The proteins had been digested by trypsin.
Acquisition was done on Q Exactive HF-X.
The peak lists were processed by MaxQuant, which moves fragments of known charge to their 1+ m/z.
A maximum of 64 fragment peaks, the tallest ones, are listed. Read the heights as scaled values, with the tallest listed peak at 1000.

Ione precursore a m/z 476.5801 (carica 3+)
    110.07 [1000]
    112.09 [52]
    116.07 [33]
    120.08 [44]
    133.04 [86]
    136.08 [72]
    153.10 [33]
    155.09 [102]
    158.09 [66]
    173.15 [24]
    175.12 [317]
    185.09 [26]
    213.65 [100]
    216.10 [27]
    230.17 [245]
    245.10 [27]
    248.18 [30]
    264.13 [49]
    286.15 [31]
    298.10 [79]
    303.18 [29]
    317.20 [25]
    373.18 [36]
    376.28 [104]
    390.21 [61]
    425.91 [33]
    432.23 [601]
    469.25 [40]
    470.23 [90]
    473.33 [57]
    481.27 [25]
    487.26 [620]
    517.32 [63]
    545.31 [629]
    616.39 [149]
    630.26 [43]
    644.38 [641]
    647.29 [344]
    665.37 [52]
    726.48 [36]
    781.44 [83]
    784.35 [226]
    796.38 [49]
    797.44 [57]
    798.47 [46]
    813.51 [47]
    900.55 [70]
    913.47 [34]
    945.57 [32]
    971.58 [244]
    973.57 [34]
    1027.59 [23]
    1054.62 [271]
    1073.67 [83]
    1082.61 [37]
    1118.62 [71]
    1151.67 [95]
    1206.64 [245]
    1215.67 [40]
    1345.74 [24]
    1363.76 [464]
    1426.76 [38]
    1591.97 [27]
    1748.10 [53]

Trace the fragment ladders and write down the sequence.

The 3+ precursor ion, m/z 476.5801, has neutral mass 1426.718 Da.

y series from the C-terminal end, starting value H2O + H+ (19.018):
y1 175.12: +156.10 = R
y2 303.18: +128.06 = Q
y3 390.21: +87.03 = S
y4 487.26: +97.05 = P
y5 647.29: +160.03 = C(+57.02)
y6 784.35: +137.06 = H
Intact peptide (MH+) less the final y ion: 643.38 = an unread stretch

b series from the N-terminal end, starting value H+ (1.007):
b1 317.20: +316.19 = S with the terminal +229.16
b2 432.23: +115.03 = D
b3 545.31: +113.08 = L/I
b4 644.38: +99.07 = V
b5 781.44: +137.06 = H

It matches (tmt)-SDLVHC(cam)PSQR, which is 1426.719 Da by calculation. Telling L from I takes more than these masses.

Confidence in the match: almost certain, 99%
Peak assignments:
immonium H 110.07
b4 644.38
b3 545.31
y4 487.26
b2 432.23
y5 647.29
y1 175.12
intact tag 230.17
y6 784.35
a4 616.39
y4-NH3 470.23
immonium C(cam) 133.04
b5 781.44
int HC(cam) 298.10
y1-NH3 158.09
a3 517.32
y3 390.21
immonium R-NH3 112.09
y5-NH3 630.26
y4-H2O 469.25
y3-NH3 373.18
y2-NH3 286.15
y2 303.18
int SQ 216.10
int PS 185.09
b1 317.20